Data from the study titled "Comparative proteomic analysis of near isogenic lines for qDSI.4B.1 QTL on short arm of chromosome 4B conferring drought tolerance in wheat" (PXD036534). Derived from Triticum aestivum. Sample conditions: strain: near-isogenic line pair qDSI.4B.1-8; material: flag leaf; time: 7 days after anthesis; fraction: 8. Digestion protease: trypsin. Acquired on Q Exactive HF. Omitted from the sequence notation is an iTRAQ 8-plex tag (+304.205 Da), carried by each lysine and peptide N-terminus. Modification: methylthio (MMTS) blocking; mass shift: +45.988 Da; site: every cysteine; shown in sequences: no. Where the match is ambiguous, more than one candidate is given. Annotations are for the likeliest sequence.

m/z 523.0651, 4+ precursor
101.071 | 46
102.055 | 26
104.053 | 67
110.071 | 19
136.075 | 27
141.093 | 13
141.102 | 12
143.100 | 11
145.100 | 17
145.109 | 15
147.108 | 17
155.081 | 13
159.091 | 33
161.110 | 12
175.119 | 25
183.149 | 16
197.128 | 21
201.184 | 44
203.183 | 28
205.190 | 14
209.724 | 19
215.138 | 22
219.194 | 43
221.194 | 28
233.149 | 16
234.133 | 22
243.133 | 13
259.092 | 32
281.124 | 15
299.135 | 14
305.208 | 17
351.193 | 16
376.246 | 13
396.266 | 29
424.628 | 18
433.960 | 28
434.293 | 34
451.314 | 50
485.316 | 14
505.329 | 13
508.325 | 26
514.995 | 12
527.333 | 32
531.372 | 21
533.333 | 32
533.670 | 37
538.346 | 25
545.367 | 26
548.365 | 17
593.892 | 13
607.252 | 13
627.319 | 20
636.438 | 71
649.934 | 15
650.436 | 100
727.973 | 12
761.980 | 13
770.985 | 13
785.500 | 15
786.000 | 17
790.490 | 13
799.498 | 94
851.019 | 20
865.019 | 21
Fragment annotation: 101.071 -> Imm-Q, 102.055 -> y_1-H2O, 104.053 -> Imm-M, 215.138 -> y_2-H2O, 233.149 -> y_2, 299.135 -> int(PGSG), 396.266 -> b_5+++, 433.960 -> b_6+++, 434.293 -> b_6+++ iso1, 485.316 -> b_8+++, 533.333 -> b_10+++, 533.670 -> b_10+++ iso1, 545.367 -> b_4++, 593.892 -> b_5++, 650.436 -> b_6++, 761.980 -> b_9-H2O++, 770.985 -> b_9++, 790.490 -> b_10-H2O++, 799.498 -> b_10++, 865.019 -> b_11++
Putative peptide: KRPVPIPGSGMQLT
Match confidence: near certain
Modifications: only the fixed ones; Backbone bonds with an ion: 8 of 13; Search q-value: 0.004; Measured neutral mass: 2088.231 Da; Cleavage: one end was not made by the enzyme